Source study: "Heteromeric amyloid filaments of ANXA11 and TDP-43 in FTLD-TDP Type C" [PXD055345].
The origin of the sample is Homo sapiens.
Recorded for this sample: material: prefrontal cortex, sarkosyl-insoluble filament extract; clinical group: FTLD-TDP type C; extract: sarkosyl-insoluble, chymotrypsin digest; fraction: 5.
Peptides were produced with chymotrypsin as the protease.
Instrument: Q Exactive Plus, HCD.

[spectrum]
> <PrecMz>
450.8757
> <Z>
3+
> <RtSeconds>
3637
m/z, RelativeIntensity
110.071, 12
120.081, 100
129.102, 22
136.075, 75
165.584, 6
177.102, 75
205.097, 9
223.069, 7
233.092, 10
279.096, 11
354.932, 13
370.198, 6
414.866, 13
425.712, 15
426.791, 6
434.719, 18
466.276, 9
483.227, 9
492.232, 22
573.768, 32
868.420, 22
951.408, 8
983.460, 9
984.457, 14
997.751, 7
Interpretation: GFYDEC(cam)LRKY (confidence 99%)
Modified residues: carbamidomethylation on C6
Elemental formula: C61H87N15O18S
Theoretical neutral mass: 1349.6074 Da
Mass error: -1.6 ppm
Intensity explained: 78%
Measured neutral mass: 1349.605 Da
Order not fixed by the main ion series: G1-F2, C6-L7, R8-Y10
Peak identities: 120.081 -> immonium F | 136.075 -> immonium Y | 177.102 -> a(2) | 205.097 -> b(2) | 279.096 -> int(YD) | 370.198 -> y(5)²⁺ | 425.712 -> y(6)-H2O²⁺ | 434.719 -> y(6)²⁺ | 466.276 -> y(3) | 483.227 -> y(7)-H2O²⁺ | 492.232 -> y(7)²⁺ | 573.768 -> y(8)²⁺ | 868.420 -> y(6) | 983.460 -> y(7)